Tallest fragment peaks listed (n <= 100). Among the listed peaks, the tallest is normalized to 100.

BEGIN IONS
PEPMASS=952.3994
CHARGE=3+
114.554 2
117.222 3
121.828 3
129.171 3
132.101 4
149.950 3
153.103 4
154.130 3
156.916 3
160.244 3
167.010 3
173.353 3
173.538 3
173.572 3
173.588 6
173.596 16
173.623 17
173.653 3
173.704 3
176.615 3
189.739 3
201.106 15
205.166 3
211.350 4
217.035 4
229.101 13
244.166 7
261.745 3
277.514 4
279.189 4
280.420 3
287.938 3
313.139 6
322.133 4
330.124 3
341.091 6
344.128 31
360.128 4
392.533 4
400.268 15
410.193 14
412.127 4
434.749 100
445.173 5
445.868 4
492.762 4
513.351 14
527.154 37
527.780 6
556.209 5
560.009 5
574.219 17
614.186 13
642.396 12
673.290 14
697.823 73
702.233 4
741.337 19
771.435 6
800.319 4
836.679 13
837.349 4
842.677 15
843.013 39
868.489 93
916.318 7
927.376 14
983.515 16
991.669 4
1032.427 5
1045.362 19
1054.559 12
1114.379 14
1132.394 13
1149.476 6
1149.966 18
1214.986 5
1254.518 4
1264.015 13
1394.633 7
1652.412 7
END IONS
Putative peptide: EALPM[+15.9949]DTEVY[+79.9663]ESPY[+79.9663]ADPEEIRPK (90%); EALPM[+15.9949]DTEVYES[+79.9663]PY[+79.9663]ADPEEIRPK (5%)
These differ only in where the modification sits.
Formula: C118H181N27O49P2S; Share of listed intensity explained: 51%; Cleavages seen: 13 of 22; Precursor neutral mass: 2854.176 Da
Fragment annotation, taking the likeliest candidate: y2 244.166; int PY[+79.9663] 341.091; int PM[+15.9949]D 360.128; y3 400.268; int PY[+79.9663]A 412.127; y7^2 434.749; y4 513.351; int PY[+79.9663]AD 527.154; y9^2 527.780; y5 642.396; b6 673.290; y11^2 697.823; y12^2 741.337; y6 771.435; y7 868.489; y14^2 927.376; y8 983.515; y16-H2O^2 1032.427; y9 1054.559; y18^2 1149.476; y11 1394.633

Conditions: Recorded for this sample: run type: standard; material: synthetic phosphopeptide library; library pool: 4. The peptides are synthetic standards.